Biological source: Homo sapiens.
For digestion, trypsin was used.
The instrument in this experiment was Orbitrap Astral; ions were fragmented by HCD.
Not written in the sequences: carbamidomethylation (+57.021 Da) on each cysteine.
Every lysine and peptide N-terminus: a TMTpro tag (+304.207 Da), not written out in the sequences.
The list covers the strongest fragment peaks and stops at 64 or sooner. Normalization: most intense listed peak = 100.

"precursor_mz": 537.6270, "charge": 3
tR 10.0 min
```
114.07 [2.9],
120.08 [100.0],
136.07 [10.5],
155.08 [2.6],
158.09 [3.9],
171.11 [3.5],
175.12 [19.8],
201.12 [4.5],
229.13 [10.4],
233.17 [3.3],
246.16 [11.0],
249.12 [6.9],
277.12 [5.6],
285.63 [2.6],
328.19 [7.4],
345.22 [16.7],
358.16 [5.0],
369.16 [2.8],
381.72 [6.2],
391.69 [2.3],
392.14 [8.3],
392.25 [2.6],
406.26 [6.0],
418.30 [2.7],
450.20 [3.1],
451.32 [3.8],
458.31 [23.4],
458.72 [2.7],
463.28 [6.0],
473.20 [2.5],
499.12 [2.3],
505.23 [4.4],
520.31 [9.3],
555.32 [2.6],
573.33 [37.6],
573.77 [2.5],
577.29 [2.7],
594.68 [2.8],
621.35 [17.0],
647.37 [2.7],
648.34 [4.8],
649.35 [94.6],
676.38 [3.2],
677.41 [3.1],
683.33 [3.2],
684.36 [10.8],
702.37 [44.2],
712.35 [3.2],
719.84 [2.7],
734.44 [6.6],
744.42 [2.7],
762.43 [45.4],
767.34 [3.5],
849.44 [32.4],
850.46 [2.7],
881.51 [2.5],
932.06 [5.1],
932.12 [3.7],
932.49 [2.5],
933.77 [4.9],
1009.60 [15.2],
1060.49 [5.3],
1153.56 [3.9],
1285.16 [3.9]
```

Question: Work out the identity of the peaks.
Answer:
  175.12 y1
  246.16 y2
  345.22 y3
  458.31 y4
  573.33 y5
  702.37 y6
  849.44 y7
  406.26 b1
  463.28 b2
  520.31 b3
  649.35 b4
  762.43 b5
  1153.56 b8
  158.09 y1-NH3
  229.13 y2-NH3
  555.32 y5-H2O
  684.36 y6-H2O
  744.42 b5-H2O
  621.35 a4
  734.44 a5
  171.11 int VA
  249.12 int FE-CO
  277.12 int FE
  358.16 int EDI
  392.14 int FED
  505.23 int LFED
  120.08 imm(F)

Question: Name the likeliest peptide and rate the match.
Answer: TGGELFEDIVAR [99%]